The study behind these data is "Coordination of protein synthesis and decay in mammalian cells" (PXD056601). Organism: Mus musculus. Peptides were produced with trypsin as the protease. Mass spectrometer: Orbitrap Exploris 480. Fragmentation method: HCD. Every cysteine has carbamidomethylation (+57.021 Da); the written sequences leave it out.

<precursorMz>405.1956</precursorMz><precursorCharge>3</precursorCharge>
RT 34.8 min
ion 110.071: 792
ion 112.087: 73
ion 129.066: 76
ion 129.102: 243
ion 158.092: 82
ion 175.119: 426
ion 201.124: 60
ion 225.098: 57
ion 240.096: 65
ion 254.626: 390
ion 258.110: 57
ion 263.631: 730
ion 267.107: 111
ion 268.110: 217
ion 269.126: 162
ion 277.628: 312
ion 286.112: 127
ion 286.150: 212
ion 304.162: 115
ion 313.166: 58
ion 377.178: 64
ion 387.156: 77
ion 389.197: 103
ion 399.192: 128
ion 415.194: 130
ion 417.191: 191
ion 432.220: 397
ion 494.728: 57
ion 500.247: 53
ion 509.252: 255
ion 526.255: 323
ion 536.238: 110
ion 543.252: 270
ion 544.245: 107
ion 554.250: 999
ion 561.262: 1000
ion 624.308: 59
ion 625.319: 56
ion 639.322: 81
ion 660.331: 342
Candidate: ERMHVEQER
Conf.: 0.99
Next best: none
Modifications: none; Calculated mass: 1212.5670 Da; Precursor error: -1.6 ppm; Backbone bonds with an ion: 7 of 8; Source protein: Scaffold attachment factor B1 (Safb, D3YXK2); Protein's organism: Mus musculus; Precursor neutral mass: 1212.565 Da; Stretches of unproven order: E1-R2
Annotated peaks: 175.12 [y1], 304.16 [y2], 432.22 [y3], 561.26 [y4], 660.33 [y5], 286.15 [b2], 417.19 [b3], 554.25 [b4], 277.63 [b4^2], 158.09 [y1-17], 415.19 [y3-17], 543.25 [y4-18], 269.13 [b2-17], 536.24 [b4-18], 389.20 [a3], 526.26 [a4], 240.10 [int(EQ-18)], 258.11 [int(EQ)], 110.07 [H immonium], 112.09 [R-17 immonium]